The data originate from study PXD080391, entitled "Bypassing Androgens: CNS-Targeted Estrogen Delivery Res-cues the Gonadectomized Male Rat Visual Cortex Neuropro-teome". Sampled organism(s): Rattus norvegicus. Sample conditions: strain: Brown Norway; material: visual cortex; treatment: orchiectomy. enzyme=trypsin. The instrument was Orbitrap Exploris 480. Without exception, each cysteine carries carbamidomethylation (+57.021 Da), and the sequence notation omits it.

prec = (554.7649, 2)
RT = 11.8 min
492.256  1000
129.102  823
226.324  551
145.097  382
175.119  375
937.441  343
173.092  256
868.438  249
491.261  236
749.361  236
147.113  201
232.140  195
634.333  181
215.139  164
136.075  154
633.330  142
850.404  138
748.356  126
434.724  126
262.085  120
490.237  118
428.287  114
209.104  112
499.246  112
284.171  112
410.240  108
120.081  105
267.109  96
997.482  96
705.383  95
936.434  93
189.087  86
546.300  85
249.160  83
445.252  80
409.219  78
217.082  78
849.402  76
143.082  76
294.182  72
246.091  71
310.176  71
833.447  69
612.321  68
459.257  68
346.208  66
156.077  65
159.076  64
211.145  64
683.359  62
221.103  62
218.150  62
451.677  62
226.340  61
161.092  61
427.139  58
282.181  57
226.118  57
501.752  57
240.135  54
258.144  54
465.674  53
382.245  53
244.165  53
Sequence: TASTN[+0.9840]STAQAR
Assignment confidence: 99%
Alternatives: nothing close
PTMs: deamidation on N5; Error: -0.3 ppm; Share of listed intensity explained: 17%; Cleavages seen: 7 of 10; Protein match: Guanine nucleotide-binding protein subunit gamma (Gng12, A0A8I6GAY3); Residues: 129-139; Residues the ladder does not order: T1-A2, A8-A10
Ion assignments: 175.119 = y1, 445.252 = y4, 546.300 = y5, 633.330 = y6, 748.356 = y7, 849.402 = y8, 936.434 = y9, 173.092 = b2, 145.097 = a2